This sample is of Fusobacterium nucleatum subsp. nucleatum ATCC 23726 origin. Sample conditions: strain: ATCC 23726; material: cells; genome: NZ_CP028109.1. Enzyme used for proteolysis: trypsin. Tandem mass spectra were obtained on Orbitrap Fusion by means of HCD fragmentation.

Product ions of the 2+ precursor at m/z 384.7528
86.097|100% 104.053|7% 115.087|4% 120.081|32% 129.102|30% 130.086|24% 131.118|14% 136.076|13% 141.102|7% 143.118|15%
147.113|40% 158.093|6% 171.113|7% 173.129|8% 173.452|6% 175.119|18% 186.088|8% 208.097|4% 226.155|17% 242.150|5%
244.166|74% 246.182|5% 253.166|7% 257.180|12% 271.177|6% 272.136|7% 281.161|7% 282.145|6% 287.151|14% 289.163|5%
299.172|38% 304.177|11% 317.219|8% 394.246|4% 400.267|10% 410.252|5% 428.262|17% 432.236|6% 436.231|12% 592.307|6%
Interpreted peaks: 147.113: y1 +K; 244.166: y2 +P; 242.150: b2 +IQ; 299.172: b3 +G; 129.102: y1-H2O; 130.086: y1-NH3; 226.155: y2-H2O; 281.161: b3-H2O; 282.145: b3-NH3; 394.246: b4-H2O; 271.177: a3; 143.118: int(GL-CO); 158.093: int(QG-CO); 171.113: int(GL); 186.088: int(QG); 86.097: immonium L/I
Assignment: IQGLIPK, likely; else QIGLIPK, long shot
The peaks leave doubt about the order of one residue pair.